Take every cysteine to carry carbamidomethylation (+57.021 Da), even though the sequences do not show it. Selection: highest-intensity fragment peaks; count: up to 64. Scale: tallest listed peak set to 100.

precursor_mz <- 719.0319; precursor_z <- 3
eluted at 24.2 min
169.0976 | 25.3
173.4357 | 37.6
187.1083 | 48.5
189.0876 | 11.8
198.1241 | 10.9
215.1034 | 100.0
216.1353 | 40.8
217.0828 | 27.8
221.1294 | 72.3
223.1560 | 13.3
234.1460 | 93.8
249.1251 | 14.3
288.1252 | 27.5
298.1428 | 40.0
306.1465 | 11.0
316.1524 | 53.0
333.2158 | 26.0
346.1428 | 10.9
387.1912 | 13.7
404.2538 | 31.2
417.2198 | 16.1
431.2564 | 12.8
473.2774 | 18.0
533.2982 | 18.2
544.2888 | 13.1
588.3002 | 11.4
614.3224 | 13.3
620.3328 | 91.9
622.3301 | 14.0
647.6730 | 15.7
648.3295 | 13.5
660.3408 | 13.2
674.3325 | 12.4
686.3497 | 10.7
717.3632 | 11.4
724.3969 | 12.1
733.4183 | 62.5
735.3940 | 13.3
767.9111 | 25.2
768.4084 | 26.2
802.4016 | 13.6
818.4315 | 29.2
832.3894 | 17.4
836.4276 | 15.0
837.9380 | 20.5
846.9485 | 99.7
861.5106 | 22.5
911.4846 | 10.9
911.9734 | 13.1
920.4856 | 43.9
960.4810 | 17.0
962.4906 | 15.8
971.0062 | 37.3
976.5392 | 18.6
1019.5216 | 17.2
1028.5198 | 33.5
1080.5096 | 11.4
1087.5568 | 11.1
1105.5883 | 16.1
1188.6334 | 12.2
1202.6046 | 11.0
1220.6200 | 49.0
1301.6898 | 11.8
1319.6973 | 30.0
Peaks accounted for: 234.1460 y2 +SK | 333.2158 y3 +V | 404.2538 y4 +A | 533.2982 y5 +E | 620.3328 y6 +S | 733.4183 y7 +I | 861.5106 y8 +K | 431.2564 y8++ | 976.5392 y9 +D | 1105.5883 y10 +E | 1220.6200 y11 +D | 1319.6973 y12 +V | 660.3408 y12++ | 724.3969 y13++ +K | 767.9111 y14++ +S | 818.4315 y15++ +T | 846.9485 y16++ +G | 920.4856 y17++ +F | 971.0062 y18++ +T | 647.6730 y18+++ | 1028.5198 y19++ +D | 215.1034 b2 +VD | 316.1524 b3 +T | 836.4276 b8 | 216.1353 y2-H2O | 1087.5568 y10-H2O | 544.2888 y10-H2O++ | 1202.6046 y11-H2O | 1301.6898 y12-H2O | 837.9380 y16-H2O++ | 911.4846 y17-H2O++ | 911.9734 y17-NH3++ | 962.4906 y18-NH3++ | 1019.5216 y19-H2O++ | 298.1428 b3-H2O | 187.1083 a2 | 189.0876 internal-TS | 217.0828 internal-DT | 221.1294 internal-TF-CO | 249.1251 internal-TF | 306.1465 internal-TFG | 387.1912 internal-SEAV | 768.4084 y14++ M+1
Suggested sequence: VDTFGTSKVDEDKISEAVSK
Certainty: very high, 99%
Modified residues: none; Precursor error: +2.2 ppm; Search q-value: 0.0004; From protein: S-adenosylmethionine synthase (metK, Q8RGE5); Location: 309-328; Protein's organism: Fusobacterium nucleatum; Neutral mass: 2154.074 Da; Order not shown by the fragments: S19-K20

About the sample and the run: The sample derives from Fusobacterium nucleatum subsp. nucleatum ATCC 23726. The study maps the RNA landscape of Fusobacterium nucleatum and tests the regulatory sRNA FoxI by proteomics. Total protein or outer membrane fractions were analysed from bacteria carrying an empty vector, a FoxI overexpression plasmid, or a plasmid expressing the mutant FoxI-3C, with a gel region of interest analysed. Sample details: strain: ATCC 23726. Proteolysis was carried out with trypsin. Run on Orbitrap Fusion, fragmented with HCD.